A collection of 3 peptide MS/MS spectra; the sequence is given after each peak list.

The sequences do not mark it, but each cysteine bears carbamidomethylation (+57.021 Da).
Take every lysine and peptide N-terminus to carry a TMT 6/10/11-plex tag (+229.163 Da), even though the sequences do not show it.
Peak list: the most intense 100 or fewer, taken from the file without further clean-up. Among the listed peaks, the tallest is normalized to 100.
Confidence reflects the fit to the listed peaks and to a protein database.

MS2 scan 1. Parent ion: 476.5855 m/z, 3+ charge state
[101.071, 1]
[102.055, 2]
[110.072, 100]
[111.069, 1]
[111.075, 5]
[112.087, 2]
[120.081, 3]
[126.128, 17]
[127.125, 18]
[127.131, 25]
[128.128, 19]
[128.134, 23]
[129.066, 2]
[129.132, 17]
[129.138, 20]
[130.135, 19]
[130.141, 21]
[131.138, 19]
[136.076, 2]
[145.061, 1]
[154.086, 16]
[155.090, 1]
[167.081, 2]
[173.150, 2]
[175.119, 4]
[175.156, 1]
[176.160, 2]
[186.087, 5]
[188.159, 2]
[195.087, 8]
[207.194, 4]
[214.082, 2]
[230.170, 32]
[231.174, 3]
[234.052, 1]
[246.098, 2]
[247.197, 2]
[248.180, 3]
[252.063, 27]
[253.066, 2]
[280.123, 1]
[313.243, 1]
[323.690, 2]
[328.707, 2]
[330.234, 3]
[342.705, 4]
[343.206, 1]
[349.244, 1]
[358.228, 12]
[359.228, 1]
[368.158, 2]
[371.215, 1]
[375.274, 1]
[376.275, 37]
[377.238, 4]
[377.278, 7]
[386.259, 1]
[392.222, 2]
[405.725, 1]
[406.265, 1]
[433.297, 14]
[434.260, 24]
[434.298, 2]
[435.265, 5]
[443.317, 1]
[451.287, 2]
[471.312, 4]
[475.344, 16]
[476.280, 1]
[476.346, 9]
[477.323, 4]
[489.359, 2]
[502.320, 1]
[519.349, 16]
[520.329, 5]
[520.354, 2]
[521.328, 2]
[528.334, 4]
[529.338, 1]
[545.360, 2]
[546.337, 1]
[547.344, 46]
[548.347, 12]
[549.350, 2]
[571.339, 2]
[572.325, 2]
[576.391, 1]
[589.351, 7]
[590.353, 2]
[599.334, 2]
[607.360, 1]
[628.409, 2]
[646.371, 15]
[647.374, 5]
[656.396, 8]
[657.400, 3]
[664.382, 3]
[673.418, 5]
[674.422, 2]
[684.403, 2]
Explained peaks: y1 376.275, y2 433.297, y3 520.329, b1 377.238, b2 434.260, b3 547.344, b4 684.403, b4(2+) 342.705, b5(2+) 371.215, y3-H2O 502.320, y4-H3PO4 589.351, y5-H3PO4 646.371, y5-H3PO4(2+) 323.690, y6-H3PO4(2+) 392.222, b6-H3PO4(2+) 405.725, a1 349.244, a2 406.265, a3 519.349, internal SG 145.061, internal HG 195.087, H immonium 110.072, F immonium 120.081, cleaved tag 230.170, reporter ion 126.128, reporter ion 127.125, reporter ion 127.131, reporter ion 128.128, reporter ion 128.134, reporter ion 129.132, reporter ion 129.138, reporter ion 130.135, reporter ion 130.141, reporter ion 131.138, H immonium 13C 111.075, cleaved tag 13C 231.174, b4(2+) 13C 343.206, y1 13C 377.278, y2 13C 434.298, b2 13C 435.265, a3 13C 520.354, y3 13C 521.328, b3 13C 548.347, b3 13C2 549.350, y4-H3PO4 13C 590.353, y5-H3PO4 13C 647.374
Possible identities:
#1 FGLHGS(ph)SGK | 0.98
Formula: C55[13C]8H101N14[15N]2O19P | Calculated mass: 1426.7376 Da

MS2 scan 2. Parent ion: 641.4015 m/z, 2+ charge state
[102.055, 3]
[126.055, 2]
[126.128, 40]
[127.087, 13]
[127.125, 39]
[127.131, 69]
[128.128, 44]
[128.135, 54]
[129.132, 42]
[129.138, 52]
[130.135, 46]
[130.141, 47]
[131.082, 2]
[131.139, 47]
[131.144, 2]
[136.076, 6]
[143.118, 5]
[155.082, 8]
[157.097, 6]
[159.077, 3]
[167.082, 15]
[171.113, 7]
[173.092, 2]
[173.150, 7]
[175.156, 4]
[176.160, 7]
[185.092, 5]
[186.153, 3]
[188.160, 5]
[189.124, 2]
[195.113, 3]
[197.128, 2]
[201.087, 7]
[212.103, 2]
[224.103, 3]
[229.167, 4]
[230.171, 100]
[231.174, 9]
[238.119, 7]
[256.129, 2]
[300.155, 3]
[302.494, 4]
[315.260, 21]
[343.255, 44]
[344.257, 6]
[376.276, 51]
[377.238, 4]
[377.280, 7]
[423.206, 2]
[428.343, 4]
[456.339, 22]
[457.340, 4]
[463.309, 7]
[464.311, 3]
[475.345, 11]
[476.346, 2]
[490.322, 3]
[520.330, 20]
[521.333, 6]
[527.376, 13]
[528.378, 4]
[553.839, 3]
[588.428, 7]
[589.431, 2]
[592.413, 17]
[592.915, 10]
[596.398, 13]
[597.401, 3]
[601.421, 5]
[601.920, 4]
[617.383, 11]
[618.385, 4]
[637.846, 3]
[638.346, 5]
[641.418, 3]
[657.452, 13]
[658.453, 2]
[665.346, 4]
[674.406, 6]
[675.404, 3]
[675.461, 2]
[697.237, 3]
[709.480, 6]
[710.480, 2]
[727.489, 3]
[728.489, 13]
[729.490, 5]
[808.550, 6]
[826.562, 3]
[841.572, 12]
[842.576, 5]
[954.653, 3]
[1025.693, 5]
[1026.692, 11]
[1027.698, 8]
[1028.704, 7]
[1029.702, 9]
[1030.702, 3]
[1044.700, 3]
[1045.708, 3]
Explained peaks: y1 376.276, y2 475.345, y3 588.428, b1 343.255, b2 456.339, b3 527.376, y2-H2O 457.340, y4-H3PO4 657.452, y5-H3PO4 728.489, y6-H3PO4 841.572, b4-H3PO4 596.398, b5-H3PO4 709.480, b6-H3PO4 808.550, a1 315.260, a2 428.343, precursor-H3PO4(2+) 592.413, cleaved tag 230.171, reporter ion 126.128, reporter ion 127.125, reporter ion 127.131, reporter ion 128.128, reporter ion 128.135, reporter ion 129.132, reporter ion 129.138, reporter ion 130.135, reporter ion 130.141, reporter ion 131.139, reporter ion 131.144, cleaved tag 13C 231.174, b1 13C 344.257, y1 13C 377.280, y2 13C 476.346, b3 13C 528.378, y3 13C 589.431, precursor-H3PO4(2+) 13C 592.915, b4-H3PO4 13C 597.401, y4-H3PO4 13C 658.453, b5-H3PO4 13C 710.480, y5-H3PO4 13C 729.490, y6-H3PO4 13C 842.576
Possible identities:
#1 LLAS(ph)LVK | 0.99
Formula: C51[13C]8H107N10[15N]2O16P | Calculated mass: 1280.7875 Da | Protein's organism: Homo sapiens

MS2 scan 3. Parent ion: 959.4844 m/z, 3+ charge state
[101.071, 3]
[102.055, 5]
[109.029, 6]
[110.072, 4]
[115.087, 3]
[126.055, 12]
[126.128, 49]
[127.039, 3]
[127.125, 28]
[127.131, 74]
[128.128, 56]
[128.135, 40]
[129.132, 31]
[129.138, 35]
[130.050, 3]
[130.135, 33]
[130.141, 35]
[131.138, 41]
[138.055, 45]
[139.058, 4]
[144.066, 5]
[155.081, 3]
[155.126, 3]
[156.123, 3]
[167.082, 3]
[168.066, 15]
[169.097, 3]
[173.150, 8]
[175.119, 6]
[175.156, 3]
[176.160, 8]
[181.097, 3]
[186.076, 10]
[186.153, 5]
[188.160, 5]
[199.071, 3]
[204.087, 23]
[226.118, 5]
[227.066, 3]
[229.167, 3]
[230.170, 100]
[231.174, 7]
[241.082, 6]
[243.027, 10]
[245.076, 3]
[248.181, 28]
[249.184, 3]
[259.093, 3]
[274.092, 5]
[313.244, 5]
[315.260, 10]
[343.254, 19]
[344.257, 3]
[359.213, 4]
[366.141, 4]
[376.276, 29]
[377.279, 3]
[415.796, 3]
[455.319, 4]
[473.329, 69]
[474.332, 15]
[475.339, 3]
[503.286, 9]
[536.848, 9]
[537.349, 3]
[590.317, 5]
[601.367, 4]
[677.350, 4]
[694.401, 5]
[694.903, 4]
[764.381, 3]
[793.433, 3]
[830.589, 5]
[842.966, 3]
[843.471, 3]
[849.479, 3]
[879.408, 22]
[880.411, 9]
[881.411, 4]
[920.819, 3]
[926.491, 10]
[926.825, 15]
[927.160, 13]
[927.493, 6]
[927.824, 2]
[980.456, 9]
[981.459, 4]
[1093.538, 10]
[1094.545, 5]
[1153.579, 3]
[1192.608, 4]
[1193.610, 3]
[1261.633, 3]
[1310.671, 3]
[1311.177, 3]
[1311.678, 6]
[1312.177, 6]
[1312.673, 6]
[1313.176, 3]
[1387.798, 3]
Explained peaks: y1 376.276, y2 473.329, y3 830.589, y3(2+) 415.796, y5(2+) 536.848, y6(2+) 601.367, y8 1387.798, y8(2+) 694.401, b1 343.254, b2 503.286, b3 590.317, b4 677.350, b5 764.381, b6 879.408, b7 980.456, b8 1093.538, b9 1192.608, y2-H2O 455.319, y10-H3PO4(2+) 793.433, y11-H3PO4(2+) 842.966, b10-H3PO4 1261.633, a1 315.260, precursor-H3PO4(3+) 926.491, Q immonium 101.071, E immonium 102.055, cleaved tag 230.170, reporter ion 126.128, reporter ion 127.125, reporter ion 127.131, reporter ion 128.128, reporter ion 128.135, reporter ion 129.132, reporter ion 129.138, reporter ion 130.135, reporter ion 130.141, reporter ion 131.138, cleaved tag 13C 231.174, b1 13C 344.257, y1 13C 377.279, y2 13C 474.332, y2 13C2 475.339, y5(2+) 13C 537.349, y8(2+) 13C 694.903, y11-H3PO4(2+) 13C 843.471, b6 13C 880.411, b6 13C2 881.411, precursor-H3PO4(3+) 13C 926.825, precursor-H3PO4(3+) 13C2 927.160, precursor-H3PO4(3+) 13C3 927.493, b7 13C 981.459, b8 13C 1094.545, b9 13C 1193.610
Possible identities:
#1 LCSSSDTLVS(ph)EGEENQKPK with an M+1 precursor | 0.99
Formula: C109[13C]12H203N27[15N]3O45PS | Calculated mass: 2874.4291 Da | Protein's organism: Homo sapiens

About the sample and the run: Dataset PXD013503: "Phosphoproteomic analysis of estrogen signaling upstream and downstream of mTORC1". Sampled organism(s): Homo sapiens. Cells digested with trypsin, TMT-labelled, phosphopeptide-enriched and fractionated; LC-MS/MS on a Q Exactive. Instrument for these spectra: Q Exactive.